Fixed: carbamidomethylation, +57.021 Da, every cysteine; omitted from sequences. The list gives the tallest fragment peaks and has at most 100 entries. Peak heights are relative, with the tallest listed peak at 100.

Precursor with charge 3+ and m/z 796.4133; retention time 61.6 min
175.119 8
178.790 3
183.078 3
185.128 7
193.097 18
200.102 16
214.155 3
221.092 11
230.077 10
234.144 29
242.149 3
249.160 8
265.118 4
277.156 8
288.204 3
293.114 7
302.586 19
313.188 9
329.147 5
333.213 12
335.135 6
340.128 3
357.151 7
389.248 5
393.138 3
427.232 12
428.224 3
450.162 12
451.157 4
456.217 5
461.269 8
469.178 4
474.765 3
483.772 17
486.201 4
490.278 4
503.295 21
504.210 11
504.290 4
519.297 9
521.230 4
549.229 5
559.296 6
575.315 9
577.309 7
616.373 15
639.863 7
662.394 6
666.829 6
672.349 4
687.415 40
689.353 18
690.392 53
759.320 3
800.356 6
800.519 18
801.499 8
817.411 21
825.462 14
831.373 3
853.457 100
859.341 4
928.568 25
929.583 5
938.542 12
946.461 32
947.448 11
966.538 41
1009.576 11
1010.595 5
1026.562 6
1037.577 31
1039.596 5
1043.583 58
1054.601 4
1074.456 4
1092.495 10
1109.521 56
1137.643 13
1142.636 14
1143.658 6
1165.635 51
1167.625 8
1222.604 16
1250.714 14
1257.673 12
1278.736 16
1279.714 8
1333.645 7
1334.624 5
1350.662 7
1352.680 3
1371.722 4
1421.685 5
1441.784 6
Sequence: RVAYSLYLAQLYEQNNQVSK [high]
PTMs: none
Formula: C107H167N29O33
Monoisotopic mass: 2386.2281 Da
Precursor mass error: -4.2 ppm
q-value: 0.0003
From protein: Nephrocystin 3-like N-terminal domain-containing protein (ASPBRDRAFT_162737, A0A1L9U5M6)
Protein positions: 917-936
Protein's organism: Aspergillus brasiliensis
What each peak is: b7 (853.457), y9 (1109.521), b6 (690.392), b10 (1165.635), b8 (966.538), y8 (946.461), b9 (1037.577), y2 (234.144), y7 (817.411), y6 (689.353), b8^2 (483.772), int(AQ) (200.102), y10 (1222.604), a7 (825.462), a10 (1137.643), b7^2 (427.232), y3 (333.213), a8 (938.542), a9 (1009.576), y9-NH3 (1092.495), b9^2 (519.297), int(LAQ) (313.188), y5 (575.315), int(LY-CO) (249.160), int(LY) (277.156), y4 (461.269), y11-NH3 (1333.645), int(QNN) (357.151), int(LA) (185.128), b11^2 (639.863), b5 (577.309), y11 (1350.662), int(YE) (293.114), a6 (662.394), b12 (1441.784), y11-H2O^2 (666.829), b5-H2O (559.296), int(NNQV) (456.217), b4 (490.278), int(YE-CO) (265.118), int(QL-CO) (214.155), b8-H2O^2 (474.765), int(QL) (242.149)
Another precursor seems to contribute: GYNDVDQLAINTIR [z=2] - y1 (175.119), b2 (221.092), y2 (288.204), b3 (335.135), y3 (389.248), b4 (450.162), y4 (503.295), b5 (549.229), y5 (616.373), y6 (687.415), y9 (1043.583), y11 (1257.673), y12 (1371.722)

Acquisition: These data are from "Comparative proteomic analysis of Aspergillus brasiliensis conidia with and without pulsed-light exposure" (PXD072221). The analysed material came from Aspergillus brasiliensis CBS 101740. Sample conditions: strain: CBS 101740; material: conidia; treatment: untreated control; dose: 0 J/cm2. The peptides come from proteins digested with trypsin. The instrument in this experiment was Q Exactive HF.